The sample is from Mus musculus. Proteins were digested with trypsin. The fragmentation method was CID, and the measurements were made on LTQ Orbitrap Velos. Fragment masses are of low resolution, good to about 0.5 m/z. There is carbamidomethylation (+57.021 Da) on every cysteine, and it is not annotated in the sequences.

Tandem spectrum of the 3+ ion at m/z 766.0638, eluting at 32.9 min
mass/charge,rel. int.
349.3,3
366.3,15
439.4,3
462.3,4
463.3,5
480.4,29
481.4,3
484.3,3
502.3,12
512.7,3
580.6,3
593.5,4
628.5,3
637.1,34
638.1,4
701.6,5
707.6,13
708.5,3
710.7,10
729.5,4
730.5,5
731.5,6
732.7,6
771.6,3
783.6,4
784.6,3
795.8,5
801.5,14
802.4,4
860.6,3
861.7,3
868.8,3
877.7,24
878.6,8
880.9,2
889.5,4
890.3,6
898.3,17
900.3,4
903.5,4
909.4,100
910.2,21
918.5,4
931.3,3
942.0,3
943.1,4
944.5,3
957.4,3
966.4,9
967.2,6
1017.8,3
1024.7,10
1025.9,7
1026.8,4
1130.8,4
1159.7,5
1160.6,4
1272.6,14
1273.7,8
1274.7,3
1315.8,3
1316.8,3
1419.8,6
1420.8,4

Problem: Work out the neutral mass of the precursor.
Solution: 2295.170 Da = 3 × (m/z − 1.00728).

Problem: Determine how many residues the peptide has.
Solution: Number of residues: 21.

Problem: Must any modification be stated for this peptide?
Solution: Yes: a heavy SILAC label on K21.

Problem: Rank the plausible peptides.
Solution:
1) VEGSEPTTPFNLFIGNLNPNK(+8.01) [confident, 99%]

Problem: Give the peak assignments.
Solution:
* 349.3 = y3-NH3
* 366.3 = y3
* 439.4 = y8++
* 462.3 = y4-H2O
* 463.3 = y4-NH3
* 480.4 = y4
* 481.4 = y4 13C
* 484.3 = b5-H2O
* 502.3 = b5
* 593.5 = y5
* 637.1 = b12++
* 707.6 = y6
* 708.5 = y6 13C
* 710.7 = b13++
* 801.5 = b8
* 802.4 = b8 13C
* 877.7 = y8
* 878.6 = y8 13C
* 898.3 = y16++
* 909.4 = b17++
* 966.4 = b18++
* 1024.7 = y9
* 1159.7 = b11
* 1160.6 = b11 13C
* 1272.6 = b12
* 1273.7 = b12 13C
* 1419.8 = b13
* 1420.8 = b13 13C